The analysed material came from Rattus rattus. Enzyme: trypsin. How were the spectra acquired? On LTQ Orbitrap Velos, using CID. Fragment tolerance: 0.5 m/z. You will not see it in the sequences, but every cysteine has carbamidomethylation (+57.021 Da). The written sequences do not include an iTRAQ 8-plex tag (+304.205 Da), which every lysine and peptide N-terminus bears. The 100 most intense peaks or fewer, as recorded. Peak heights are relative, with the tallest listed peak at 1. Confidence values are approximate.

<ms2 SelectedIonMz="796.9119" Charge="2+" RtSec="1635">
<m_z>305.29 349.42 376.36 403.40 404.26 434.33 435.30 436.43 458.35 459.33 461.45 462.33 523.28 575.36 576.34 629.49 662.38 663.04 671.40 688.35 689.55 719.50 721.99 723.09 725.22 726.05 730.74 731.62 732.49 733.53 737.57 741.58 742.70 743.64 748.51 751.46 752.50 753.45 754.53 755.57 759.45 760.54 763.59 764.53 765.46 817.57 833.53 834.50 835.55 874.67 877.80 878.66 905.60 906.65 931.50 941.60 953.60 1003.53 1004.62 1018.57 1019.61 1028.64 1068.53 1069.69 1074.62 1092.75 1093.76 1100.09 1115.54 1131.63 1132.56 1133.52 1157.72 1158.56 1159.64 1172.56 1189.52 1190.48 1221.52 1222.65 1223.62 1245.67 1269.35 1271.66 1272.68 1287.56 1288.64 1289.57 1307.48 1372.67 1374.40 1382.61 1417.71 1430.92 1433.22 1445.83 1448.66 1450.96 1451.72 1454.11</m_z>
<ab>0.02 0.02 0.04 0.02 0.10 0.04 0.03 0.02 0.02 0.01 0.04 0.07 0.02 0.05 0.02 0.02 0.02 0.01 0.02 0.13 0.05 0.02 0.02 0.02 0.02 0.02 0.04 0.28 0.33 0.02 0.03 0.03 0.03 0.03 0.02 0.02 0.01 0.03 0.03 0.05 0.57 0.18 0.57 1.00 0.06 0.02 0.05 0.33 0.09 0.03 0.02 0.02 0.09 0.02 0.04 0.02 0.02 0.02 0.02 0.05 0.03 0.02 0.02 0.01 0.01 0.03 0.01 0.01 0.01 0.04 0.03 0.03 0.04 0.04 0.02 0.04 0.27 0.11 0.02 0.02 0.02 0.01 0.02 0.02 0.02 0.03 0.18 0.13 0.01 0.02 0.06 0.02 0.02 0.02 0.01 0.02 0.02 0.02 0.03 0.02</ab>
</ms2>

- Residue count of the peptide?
  The peptide has 13 residues.

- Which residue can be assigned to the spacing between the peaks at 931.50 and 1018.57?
  The observed gap, 87.07, agrees with the residue mass of serine (S), 87.03.

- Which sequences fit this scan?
  VGNSGDAPELSSR
Confidence in the match: 99%

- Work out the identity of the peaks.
  462.33 = y4; 688.35 = y6; 759.45 = y7; 931.50 = y9; 1018.57 = y10; 1189.52 = y12; 404.26 = b1; 461.45 = b2; 575.36 = b3; 662.38 = b4; 834.50 = b6; 905.60 = b7; 1131.63 = b9; 1172.56 = y12-NH3; 376.36 = a1; 576.34 = b3 iso1; 760.54 = y7 iso1; 835.55 = b6 iso1; 906.65 = b7 iso1; 1019.61 = y10 iso1; 1190.48 = y12 iso1

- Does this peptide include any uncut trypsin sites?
  No, none.

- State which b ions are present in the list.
  b1, b2, b3, b4, b6, b7 and b9.

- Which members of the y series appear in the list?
  y4, y6, y7, y9, y10 and y12.